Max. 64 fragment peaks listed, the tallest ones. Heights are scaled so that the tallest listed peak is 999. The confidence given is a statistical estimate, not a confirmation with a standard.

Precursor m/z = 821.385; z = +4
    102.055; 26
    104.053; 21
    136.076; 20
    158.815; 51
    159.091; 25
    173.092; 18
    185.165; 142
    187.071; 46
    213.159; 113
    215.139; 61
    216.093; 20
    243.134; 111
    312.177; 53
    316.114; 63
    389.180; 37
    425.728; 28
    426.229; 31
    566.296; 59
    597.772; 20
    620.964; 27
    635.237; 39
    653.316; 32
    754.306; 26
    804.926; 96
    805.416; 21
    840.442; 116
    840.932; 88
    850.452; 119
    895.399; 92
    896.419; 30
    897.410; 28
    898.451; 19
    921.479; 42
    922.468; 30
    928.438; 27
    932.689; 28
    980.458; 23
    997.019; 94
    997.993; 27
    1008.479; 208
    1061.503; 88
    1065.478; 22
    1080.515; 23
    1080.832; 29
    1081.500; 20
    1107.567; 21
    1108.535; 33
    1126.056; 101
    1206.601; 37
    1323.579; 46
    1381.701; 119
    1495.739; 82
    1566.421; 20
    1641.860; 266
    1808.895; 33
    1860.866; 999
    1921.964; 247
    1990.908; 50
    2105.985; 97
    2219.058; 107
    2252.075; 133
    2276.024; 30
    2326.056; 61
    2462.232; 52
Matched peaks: 850.452 is y7; 425.728 is y7 2+; 921.479 is y8; 1107.567 is y9; 1860.866 is y15; 620.964 is y15 3+; 980.458 is y16 2+; 895.399 is b7; 1008.479 is b8; 597.772 is b10 2+; 1323.579 is b11; 316.114 is internal-GEE; 754.306 is internal-PSDQYY; 102.055 is immonium E; 104.053 is immonium M; 136.076 is immonium Y; 159.091 is immonium W
First choice: LRSYEDMIGEEVPSDQYYWAPLAQHER
How sure: 0.90
Mods: none | Theoretical neutral mass: 3281.5088 Da | Share of listed intensity explained: 37% | Cleavages seen: 8 of 26 | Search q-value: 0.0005 | From protein: Catenin delta-1 (CTNND1, O60716) | Protein positions: 318-344 | Precursor neutral mass: 3281.511 Da

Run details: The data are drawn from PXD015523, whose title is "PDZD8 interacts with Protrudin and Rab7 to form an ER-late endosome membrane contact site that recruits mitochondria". The sample originates from Homo sapiens. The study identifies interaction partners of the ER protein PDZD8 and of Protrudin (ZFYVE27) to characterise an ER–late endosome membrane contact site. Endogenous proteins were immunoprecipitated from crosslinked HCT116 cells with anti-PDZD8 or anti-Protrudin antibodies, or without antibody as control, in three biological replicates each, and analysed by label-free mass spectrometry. Recorded for this sample: strain: HCT116; material: cells; treatment: DSP crosslinking; extract: immunoprecipitation, on-bead tryptic digest. Protein digestion was performed with trypsin. Mass spectrometer used: Q Exactive Plus. Fragments with a clear isotope pattern were recalculated as singly charged ions.